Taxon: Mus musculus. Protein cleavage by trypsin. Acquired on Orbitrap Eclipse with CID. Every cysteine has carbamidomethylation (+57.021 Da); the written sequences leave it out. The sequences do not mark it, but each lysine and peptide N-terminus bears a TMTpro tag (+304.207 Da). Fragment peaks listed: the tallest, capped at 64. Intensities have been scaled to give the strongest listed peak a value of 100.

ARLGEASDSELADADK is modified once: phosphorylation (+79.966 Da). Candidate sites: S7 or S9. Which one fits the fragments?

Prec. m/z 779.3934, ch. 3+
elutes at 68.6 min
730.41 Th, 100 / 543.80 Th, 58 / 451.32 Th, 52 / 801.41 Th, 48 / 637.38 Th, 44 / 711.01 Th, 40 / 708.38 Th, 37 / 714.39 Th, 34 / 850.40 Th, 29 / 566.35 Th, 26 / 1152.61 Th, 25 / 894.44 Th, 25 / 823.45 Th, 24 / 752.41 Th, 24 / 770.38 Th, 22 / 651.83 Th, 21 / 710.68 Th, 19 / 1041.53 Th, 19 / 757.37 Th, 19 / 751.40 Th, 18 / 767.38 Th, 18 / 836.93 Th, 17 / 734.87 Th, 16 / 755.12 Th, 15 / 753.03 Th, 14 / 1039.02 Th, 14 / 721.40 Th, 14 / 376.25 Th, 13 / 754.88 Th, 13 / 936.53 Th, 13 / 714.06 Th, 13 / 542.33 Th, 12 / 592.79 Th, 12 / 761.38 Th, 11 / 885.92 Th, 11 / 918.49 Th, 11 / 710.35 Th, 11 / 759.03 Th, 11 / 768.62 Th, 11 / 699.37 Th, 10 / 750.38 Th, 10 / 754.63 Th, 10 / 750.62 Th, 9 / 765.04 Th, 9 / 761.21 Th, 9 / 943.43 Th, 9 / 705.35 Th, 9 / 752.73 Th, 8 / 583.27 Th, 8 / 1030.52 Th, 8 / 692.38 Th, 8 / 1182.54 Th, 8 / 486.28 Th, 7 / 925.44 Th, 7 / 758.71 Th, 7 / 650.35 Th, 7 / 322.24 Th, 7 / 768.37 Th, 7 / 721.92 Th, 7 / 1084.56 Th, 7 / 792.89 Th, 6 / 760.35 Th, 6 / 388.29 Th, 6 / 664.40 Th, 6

Modification site S7, peptide ARLGEAS(ph)DSELADADK. b8(2+) at 592.79 and y8 at 1152.61 can be matched with the modification on S7, but not with it on S9.

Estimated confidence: high
Peak annotations: b1 = 376.25, y1 = 451.32, b7-H3PO4(2+) = 486.28, b8-H3PO4(2+) = 543.80, y2 = 566.35, b8(2+) = 592.79, y3 = 637.38, b10-H3PO4(2+) = 651.83, b11-H3PO4(2+) = 708.38, y4 = 752.41, b11(2+) = 757.37, b12(2+) = 792.89, b13-H3PO4(2+) = 801.41, y5 = 823.45, b14-H3PO4(2+) = 836.93, b13(2+) = 850.40, b14(2+) = 885.92, b15-H3PO4(2+) = 894.44, y6 = 936.53, b15(2+) = 943.43, y8 = 1152.61